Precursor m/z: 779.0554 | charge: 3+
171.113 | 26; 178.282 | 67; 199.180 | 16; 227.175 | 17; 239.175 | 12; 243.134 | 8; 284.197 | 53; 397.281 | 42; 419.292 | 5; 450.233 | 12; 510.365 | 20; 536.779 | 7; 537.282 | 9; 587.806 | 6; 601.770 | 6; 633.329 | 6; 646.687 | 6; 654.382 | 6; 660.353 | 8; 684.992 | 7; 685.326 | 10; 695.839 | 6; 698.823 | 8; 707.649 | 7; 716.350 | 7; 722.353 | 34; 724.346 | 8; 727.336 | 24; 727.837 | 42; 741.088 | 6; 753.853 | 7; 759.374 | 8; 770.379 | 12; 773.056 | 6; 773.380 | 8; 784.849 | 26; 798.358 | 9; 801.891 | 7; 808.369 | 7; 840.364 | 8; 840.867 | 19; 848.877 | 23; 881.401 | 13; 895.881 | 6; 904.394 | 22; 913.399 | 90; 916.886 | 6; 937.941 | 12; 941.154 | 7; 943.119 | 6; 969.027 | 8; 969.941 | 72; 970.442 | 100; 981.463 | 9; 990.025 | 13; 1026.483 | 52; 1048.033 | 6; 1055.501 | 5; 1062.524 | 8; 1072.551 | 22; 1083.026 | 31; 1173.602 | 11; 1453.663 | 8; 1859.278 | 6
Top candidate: AVLLIEQDGPFETVERDM[+15.9949]EK (0.90)
Modified residues: oxidation on M18
Theoretical neutral mass: 2334.1413 Da
Intensity explained: 67%
Source protein: Glycolate oxidase subunit GlcD (glcD, P94535)
Position in protein: 275-294
Species: Bacillus subtilis
Observed mass: 2334.144 Da
Assignments: y16(2+) isotope = 970.442 | y15(2+) = 913.399 | y16(2+) = 969.941 | b3 = 284.197 | y17(2+) = 1026.483 | b4 = 397.281 | y12(2+) isotope = 727.837 | y18(3+) = 722.353 | y18(2+) = 1083.026 | b2 = 171.113 | y13(2+) = 784.849 | y12(2+) = 727.336 | y14(2+) = 848.877 | y15-H2O(2+) = 904.394 | b5 = 510.365 | int(LL) = 227.175 | int(LL-CO) = 199.180 | y15-CH4SO(2+) = 881.401 | y16-CH4SO(2+) = 937.941 | y11(2+) = 698.823 | y12 = 1453.663 | y14-NH3(2+) = 840.364 | prec-NH3(3+) = 773.380 | int(IE) = 243.134 | prec-H2O(3+) = 773.056

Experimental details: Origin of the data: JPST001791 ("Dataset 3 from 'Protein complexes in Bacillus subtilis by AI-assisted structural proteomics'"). The biological material was derived from Bacillus subtilis subsp. subtilis str. 168. Cells crosslinked in suspension with DSSO, lysed; soluble proteome fractionated by protein SEC into pools; tryptic digestion; crosslinked peptides enriched by SCX and separated by peptide SEC; Orbitrap Fusion Lumos or Q Exactive HF LC-MS/MS. The sample: strain: 168; material: cells, soluble proteome; treatment: in-cell crosslinking with DSSO; extract: crosslinked peptides enriched by cation exchange and size exclusion chromatography. Protein digestion was performed with trypsin. Tandem mass spectra were obtained on Orbitrap Fusion Lumos.